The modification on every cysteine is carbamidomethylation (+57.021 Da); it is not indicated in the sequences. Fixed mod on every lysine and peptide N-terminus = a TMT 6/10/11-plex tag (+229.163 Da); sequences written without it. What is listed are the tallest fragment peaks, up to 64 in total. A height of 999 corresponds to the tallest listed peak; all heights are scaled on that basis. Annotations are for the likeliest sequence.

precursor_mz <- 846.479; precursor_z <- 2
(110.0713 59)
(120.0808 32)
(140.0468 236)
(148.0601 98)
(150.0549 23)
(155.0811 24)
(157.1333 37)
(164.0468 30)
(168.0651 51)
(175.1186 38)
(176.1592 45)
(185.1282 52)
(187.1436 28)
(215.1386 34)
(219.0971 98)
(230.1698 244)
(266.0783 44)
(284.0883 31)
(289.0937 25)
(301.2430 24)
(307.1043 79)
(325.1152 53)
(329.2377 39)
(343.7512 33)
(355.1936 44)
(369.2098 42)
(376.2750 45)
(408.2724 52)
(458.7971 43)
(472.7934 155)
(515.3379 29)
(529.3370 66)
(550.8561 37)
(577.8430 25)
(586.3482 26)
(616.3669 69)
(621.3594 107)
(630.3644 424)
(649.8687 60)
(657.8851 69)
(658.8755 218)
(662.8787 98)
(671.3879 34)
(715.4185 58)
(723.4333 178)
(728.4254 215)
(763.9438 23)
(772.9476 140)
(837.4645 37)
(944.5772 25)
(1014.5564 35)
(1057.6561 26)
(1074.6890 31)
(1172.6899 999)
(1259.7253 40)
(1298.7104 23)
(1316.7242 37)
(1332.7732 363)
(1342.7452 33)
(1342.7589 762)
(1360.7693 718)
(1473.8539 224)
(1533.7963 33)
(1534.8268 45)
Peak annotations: 148.06 is y1, 219.10 is y2, 329.24 is b1, 944.58 is b4, 1057.66 is b5, 529.34 is b5^2, 1172.69 is b6, 1259.73 is b7, 630.36 is b7^2, 1360.77 is b8, 1473.85 is b9, 772.95 is b10^2, 577.84 is b6-H2O^2, 621.36 is b7-H2O^2, 1342.76 is b8-H2O, 728.43 is b9-H2O^2, 763.94 is b10-H2O^2, 301.24 is a1, 1332.77 is a8, 837.46 is p-H2O^2, 157.13 is int. LA-CO, 185.13 is int. LA, 187.14 is int. TL-CO, 215.14 is int. TL, 230.17 is tag ion
Putative peptide: VKEELDSTLAE
Chance of being right: 99%
Molecular formula: C68[13C]8H128N14[15N]2O26
Monoisotopic mass: 1690.9395 Da
Intensity explained: 68%
Bond coverage: 8 of 10
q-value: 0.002
Taxon: Nematostella vectensis
Measured neutral mass: 1690.943 Da
Peptide ends: one end was not made by the enzyme
Stretches of unproven order: K2-E4

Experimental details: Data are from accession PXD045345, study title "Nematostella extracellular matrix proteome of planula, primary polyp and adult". Taxon: Nematostella vectensis. The sample: material: decellularized mesoglea (extracellular matrix). Proteins were subjected to digestion with trypsin. The spectra were recorded on Q Exactive.